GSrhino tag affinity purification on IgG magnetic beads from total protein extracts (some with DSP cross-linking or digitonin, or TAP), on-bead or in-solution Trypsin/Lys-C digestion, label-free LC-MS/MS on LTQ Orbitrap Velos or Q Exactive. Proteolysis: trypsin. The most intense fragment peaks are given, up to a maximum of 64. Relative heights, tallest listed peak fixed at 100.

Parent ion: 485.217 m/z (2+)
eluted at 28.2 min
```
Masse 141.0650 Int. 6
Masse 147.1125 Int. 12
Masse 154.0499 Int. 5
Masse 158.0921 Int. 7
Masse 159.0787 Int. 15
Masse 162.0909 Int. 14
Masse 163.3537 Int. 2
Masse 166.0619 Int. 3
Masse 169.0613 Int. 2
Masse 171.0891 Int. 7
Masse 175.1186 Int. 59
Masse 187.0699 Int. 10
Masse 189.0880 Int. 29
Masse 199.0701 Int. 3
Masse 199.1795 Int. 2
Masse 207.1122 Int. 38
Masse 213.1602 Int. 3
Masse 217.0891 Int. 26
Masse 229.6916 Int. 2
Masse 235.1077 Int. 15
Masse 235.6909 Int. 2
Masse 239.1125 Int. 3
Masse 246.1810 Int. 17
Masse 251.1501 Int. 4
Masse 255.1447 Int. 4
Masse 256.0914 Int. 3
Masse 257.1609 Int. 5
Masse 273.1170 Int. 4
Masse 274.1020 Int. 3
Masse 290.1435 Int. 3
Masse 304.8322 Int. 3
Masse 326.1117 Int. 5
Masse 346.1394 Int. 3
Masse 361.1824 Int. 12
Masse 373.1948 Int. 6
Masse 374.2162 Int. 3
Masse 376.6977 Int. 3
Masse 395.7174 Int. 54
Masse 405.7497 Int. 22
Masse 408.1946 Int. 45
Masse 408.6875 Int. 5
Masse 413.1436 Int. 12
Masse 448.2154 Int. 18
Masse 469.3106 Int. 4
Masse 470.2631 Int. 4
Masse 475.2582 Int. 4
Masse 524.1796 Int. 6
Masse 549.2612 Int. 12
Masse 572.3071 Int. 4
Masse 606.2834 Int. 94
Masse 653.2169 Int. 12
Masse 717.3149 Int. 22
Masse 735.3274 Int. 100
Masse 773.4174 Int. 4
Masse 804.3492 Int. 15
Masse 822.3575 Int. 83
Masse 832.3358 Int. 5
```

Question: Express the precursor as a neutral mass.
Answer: A neutral mass of 968.419 Da follows from (m/z − 1.00728) × 2.

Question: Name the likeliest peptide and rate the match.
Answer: FSEGTSADR, 0.99

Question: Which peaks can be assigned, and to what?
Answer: 175.1186 (y1), 290.1435 (y2), 361.1824 (y3), 448.2154 (y4), 549.2612 (y5), 606.2834 (y6), 735.3274 (y7), 822.3575 (y8), 235.1077 (b2), 158.0921 (y1-17), 273.1170 (y2-17), 717.3149 (y7-18), 804.3492 (y8-18), 346.1394 (b3-18), 207.1122 (a2), 169.0613 (internal EG-18), 187.0699 (internal EG), 189.0880 (internal TS), 256.0914 (internal SEG-18), 274.1020 (internal SEG)

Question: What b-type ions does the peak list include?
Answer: b2.

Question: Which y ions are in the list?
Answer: y1, y2, y3, y4, y5, y6, y7 and y8.

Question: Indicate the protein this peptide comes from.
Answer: 26S proteasome regulatory subunit 10B homolog A (RPT4A, Q9SEI3), residues 249 to 257; the same sequence is also encoded elsewhere (other genes: 4).